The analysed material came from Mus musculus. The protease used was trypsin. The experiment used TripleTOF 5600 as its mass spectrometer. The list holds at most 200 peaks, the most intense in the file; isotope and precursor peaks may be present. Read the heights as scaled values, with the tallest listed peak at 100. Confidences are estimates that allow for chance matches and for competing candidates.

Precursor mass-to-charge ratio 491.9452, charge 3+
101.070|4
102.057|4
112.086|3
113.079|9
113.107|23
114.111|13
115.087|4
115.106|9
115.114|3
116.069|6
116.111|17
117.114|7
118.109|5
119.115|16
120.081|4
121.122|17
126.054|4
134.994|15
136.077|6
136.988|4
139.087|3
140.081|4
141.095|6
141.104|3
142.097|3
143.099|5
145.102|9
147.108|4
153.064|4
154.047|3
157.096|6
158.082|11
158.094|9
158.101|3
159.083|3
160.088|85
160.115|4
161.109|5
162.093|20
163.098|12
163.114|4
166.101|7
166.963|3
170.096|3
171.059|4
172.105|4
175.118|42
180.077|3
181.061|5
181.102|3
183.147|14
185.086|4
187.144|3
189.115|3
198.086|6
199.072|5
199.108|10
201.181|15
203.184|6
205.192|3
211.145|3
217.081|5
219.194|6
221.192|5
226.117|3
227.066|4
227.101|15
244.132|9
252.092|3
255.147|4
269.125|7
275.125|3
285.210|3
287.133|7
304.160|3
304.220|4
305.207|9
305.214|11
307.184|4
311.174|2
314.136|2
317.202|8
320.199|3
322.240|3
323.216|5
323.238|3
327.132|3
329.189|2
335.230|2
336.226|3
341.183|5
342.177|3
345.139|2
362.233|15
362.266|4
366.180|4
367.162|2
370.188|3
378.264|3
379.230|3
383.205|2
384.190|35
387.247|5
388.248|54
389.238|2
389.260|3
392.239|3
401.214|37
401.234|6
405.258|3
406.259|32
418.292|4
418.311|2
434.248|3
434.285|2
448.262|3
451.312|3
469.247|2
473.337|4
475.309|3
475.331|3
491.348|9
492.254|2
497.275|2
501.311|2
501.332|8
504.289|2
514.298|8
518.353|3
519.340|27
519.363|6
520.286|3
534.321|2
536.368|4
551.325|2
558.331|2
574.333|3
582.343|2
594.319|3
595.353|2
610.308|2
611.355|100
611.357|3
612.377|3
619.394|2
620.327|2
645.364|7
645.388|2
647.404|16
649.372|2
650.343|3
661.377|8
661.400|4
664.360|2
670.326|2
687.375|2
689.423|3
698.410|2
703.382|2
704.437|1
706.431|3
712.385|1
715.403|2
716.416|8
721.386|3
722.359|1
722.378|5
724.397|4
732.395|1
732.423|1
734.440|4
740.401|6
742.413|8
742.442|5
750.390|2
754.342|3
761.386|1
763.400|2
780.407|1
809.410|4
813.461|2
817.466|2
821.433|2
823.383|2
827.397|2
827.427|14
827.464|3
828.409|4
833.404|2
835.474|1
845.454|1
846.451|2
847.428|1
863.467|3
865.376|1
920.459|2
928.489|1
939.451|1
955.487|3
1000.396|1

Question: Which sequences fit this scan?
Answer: [iTRAQ8plex]-TLQSEPLPER
Estimated probability: 99%

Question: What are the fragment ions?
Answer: 101.07 imm. Q; 102.06 imm. E; 112.09 imm. R-NH3; 113.11 tag reporter; 114.11 tag reporter; 115.11 tag reporter; 115.11 tag reporter; 116.11 tag reporter; 117.11 tag reporter; 118.11 tag reporter; 119.12 tag reporter; 121.12 tag reporter; 158.09 y1-NH3; 175.12 y1; 287.13 y2-NH3; 304.16 y2; 305.21 whole tag; 314.14 int(SEP); 327.13 int(QSE-H2O); 345.14 int(QSE); 378.26 a1; 383.21 y3-H2O; 384.19 y3-NH3; 401.21 y3; 406.26 b1; 469.25 y8-H2O++; 497.28 y4-NH3; 501.33 b2-H2O; 514.30 y4; 519.34 b2; 594.32 y5-NH3; 611.36 y5; 647.40 b3; 716.42 b4-H2O; 722.38 y6-H2O; 734.44 b4; 740.40 y6; 809.41 y7-H2O; 827.43 y7; 845.45 b5-H2O; 846.45 b5-NH3; 863.47 b5; 955.49 y8